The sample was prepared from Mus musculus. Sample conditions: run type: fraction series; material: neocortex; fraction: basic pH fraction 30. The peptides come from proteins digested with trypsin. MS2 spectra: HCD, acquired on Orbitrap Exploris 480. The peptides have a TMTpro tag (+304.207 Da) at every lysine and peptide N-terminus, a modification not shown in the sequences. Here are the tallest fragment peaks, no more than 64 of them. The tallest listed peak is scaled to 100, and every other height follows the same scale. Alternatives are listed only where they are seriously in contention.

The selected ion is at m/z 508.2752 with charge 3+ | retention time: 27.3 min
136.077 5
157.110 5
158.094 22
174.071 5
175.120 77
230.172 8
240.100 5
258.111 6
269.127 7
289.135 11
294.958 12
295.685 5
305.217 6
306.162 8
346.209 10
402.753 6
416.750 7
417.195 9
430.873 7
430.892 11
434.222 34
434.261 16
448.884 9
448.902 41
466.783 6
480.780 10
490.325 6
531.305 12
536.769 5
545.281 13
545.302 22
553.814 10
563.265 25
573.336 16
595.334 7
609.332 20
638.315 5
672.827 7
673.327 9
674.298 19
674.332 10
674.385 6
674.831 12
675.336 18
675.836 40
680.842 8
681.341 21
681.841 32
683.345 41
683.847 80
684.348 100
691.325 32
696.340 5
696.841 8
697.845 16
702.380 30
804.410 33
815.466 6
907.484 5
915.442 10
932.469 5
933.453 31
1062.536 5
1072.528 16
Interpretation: ERELQEQMR
Certainty: near certain, 99%
PTMs: only the fixed ones
Calculated mass: 1521.7894 Da
Precursor mass error: +9.4 ppm
Explained intensity: 46%
Backbone bonds with an ion: 8 of 8
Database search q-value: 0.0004
Protein match: Golgin subfamily A member 4 (Golga4, Q91VW5)
Location: 524-532
Explained peaks: 157.110 = y1-H2O | 158.094 = y1-NH3 | 175.120 = y1 | 240.100 = QE-H2O internal | 258.111 = QE internal | 289.135 = y2-NH3 | 295.685 = b2^2 | 305.217 = cleaved tag | 306.162 = y2 | 416.750 = b4^2 | 417.195 = y3-NH3 | 434.222 = y3 | 434.261 = b1 | 480.780 = b5^2 | 536.769 = y8-NH3^2 | 545.281 = y8^2 | 545.302 = b6^2 | 563.265 = y4 | 573.336 = b2-NH3 | 609.332 = b7^2 | 674.298 = y5-NH3 | 691.325 = y5 | 702.380 = b3-NH3 | 804.410 = y6 | 815.466 = b4-NH3 | 915.442 = y7-H2O | 933.453 = y7 | 1072.528 = y8-NH3